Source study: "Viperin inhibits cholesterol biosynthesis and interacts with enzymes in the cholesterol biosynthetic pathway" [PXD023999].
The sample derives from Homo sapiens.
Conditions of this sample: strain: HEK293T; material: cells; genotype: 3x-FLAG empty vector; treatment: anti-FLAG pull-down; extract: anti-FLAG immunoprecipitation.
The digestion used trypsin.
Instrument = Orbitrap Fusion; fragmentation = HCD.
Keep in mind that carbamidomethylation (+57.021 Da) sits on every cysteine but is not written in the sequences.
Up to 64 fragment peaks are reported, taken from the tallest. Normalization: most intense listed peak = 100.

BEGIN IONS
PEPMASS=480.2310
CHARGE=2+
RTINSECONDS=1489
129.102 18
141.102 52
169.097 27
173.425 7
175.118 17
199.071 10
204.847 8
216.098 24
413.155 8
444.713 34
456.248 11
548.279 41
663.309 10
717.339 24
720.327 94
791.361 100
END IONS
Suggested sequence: APAGDGSQTR [0.99]
Modifications: none; Elemental formula: C37H62N14O16; Theoretical neutral mass: 958.4468 Da; Precursor error: +0.7 ppm; Explained intensity: 83%; From protein: HAUS augmin-like complex subunit 8 (HAUS8, Q9BT25); Residues: 50-59; Taxon: Homo sapiens; Neutral mass: 958.447 Da
Explained peaks: y8 791.361; y7 720.327; a2 141.102; y5 548.279; y9(2+) 444.713; b2 169.097; int SQ 216.098; y1 175.118; y6 663.309